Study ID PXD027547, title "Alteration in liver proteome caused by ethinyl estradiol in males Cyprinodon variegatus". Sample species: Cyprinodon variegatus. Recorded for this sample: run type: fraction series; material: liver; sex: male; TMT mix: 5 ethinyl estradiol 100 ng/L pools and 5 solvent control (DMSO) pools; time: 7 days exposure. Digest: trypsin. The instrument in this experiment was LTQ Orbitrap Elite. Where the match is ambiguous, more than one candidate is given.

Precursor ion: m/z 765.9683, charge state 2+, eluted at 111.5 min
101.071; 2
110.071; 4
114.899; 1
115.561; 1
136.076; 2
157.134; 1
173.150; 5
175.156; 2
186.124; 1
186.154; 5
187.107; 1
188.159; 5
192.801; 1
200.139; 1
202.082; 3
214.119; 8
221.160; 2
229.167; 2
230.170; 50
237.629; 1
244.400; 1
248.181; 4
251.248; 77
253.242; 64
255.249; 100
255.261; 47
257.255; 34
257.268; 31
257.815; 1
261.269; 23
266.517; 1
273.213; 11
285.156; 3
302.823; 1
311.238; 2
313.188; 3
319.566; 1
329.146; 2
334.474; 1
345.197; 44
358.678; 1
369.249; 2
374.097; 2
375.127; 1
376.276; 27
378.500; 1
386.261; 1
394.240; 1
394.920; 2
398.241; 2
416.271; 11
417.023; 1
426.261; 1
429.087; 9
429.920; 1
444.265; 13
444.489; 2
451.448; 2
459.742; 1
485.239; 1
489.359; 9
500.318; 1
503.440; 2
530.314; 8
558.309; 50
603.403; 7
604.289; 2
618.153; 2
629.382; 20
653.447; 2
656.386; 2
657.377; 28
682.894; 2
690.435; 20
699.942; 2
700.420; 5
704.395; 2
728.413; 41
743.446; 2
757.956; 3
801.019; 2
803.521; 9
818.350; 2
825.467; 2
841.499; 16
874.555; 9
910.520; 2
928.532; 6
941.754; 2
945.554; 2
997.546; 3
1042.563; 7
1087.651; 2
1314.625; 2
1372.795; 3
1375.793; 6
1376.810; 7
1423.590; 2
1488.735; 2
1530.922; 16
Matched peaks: 376.276 y1 +K(tmt); 489.359 y2 +I; 603.403 y3 +N; 690.435 y4 +S; 803.521 y5 +I; 874.555 y6 +A; 345.197 b1 +(tmt)-D; 444.265 b2 +V; 558.309 b3 +N; 657.377 b4 +V; 728.413 b5 +A; 841.499 b6 +I; 928.532 b7 +S; 1042.563 b8 +N; 910.520 b7-H2O; 416.271 a2; 530.314 a3; 629.382 a4; 700.420 a5; 1530.922 parent; 285.156 internal NVA; 313.188 internal VNV; 398.241 internal NVAI; 230.170 cleaved tag
Best hit: (tmt)-DVNVAISNIK(tmt)
ID confidence: near certain
Monoisotopic mass: 1529.9183 Da
Matched intensity: 43%
Cleavages seen: 9 of 9
Taxon: Cyprinodon variegatus
Precursor neutral mass: 1529.922 Da